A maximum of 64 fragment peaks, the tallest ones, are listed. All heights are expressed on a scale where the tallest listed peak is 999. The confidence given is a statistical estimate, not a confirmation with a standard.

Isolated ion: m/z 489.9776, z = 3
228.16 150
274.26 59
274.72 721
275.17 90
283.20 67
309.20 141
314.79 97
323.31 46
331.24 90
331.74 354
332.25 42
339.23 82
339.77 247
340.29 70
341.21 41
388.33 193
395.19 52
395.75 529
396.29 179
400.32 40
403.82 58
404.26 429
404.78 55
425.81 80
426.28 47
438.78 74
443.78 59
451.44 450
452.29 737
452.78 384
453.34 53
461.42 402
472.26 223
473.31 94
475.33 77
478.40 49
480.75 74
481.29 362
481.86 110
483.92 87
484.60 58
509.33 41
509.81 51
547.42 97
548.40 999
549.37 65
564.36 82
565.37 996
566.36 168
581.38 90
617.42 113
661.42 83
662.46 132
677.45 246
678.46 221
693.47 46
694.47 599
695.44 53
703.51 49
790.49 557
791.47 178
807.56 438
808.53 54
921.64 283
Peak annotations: 339.77 -> y3(2+), 395.75 -> b4(2+), 404.26 -> b1, 451.44 -> y1, 452.29 -> b5(2+), 509.33 -> b6(2+), 564.36 -> b2, 565.37 -> y2, 566.36 -> y2 iso1, 661.42 -> y3-NH3, 677.45 -> b3, 678.46 -> y3, 790.49 -> b4
Proposed peptide: [+304.2071]-VC[+57.0215]LLINK[+304.2071]
Confidence: high, 90%
Modified residues: a TMTpro tag on the N-terminus, carbamidomethylation on C2 and a TMTpro tag on K7; Chemical formula: C54[13C]14H120N12[15N]4O16S; Monoisotopic mass: 1466.9140 Da; Precursor error: -2.1 ppm; Order not shown by the fragments: none

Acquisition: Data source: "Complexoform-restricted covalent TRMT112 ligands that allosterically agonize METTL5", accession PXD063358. Taxon: Homo sapiens. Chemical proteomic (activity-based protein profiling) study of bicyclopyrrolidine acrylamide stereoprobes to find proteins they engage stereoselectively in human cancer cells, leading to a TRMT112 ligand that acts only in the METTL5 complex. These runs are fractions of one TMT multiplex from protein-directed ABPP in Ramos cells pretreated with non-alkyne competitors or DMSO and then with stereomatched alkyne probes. Conditions of this sample: strain: Ramos; material: cells; extract: streptavidin enrichment of probe-labelled proteins (protein-directed ABPP); method: TMT multiplex, MS3, Orbitrap; multiplexed conditions: DMSO or competitors FWG-1A, FWG-1B, FWG-2A, FWG-2B (50 µM, 3 h) followed by alkyne probes FWG-3A, FWG-3B, FWG-4A, FWG-4B (10 µM, 1 h); fraction: 01. The digesting enzyme was trypsin. Fragmentation was done with CID. Fragment masses are of low resolution, good to about 0.5 m/z.